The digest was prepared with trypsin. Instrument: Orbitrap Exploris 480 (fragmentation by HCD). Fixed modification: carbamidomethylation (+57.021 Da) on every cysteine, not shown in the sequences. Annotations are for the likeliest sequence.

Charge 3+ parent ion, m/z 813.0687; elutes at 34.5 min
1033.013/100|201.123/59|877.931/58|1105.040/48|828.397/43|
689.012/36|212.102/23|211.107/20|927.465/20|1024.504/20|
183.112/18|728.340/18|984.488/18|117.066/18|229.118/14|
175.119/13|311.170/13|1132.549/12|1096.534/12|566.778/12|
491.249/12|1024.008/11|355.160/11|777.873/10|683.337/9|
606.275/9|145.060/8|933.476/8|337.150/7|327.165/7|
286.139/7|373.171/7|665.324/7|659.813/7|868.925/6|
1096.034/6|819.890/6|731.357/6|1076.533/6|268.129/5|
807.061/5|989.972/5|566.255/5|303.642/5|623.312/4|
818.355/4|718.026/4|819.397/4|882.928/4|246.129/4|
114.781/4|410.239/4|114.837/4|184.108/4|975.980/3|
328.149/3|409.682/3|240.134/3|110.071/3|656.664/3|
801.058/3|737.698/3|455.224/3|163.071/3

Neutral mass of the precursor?
The expression (m/z − 1.00728) × 3 evaluates to 2436.184 Da.

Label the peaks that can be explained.
y1: 175.119
y3: 491.249
y3++: 246.129
y4: 606.275
y4++: 303.642
y6: 818.355
y6++: 409.682
y9: 1132.549
y9++: 566.778
y11++: 659.813
y12++: 728.340
y13++: 777.873
y14++: 828.397
y15++: 877.931
y16++: 927.465
y17++: 984.488
y18++: 1033.013
y19++: 1076.533
y19+++: 718.026
y20++: 1105.040
b2: 229.118
b3: 286.139
b4: 373.171
b7: 683.337
y14-H2O++: 819.397
y14-NH3++: 819.890
y15-H2O++: 868.925
y17-NH3++: 975.980
y18-H2O++: 1024.008
y18-NH3++: 1024.504
y20-H2O++: 1096.034
y20-NH3++: 1096.534
b2-H2O: 211.107
b3-H2O: 268.129
b4-H2O: 355.160
b6-H2O: 566.255
b7-H2O: 665.324
a2: 201.123
precursor-H2O+++: 807.061
internal-GS-CO: 117.066
internal-GS: 145.060
internal-PN-CO: 184.108
internal-PN: 212.102
internal-PNV: 311.170
internal-PNVV: 410.239
Imm-H: 110.071

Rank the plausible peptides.
EVGSPNVVTVHADVSKPDDCRR
Reliability: 99%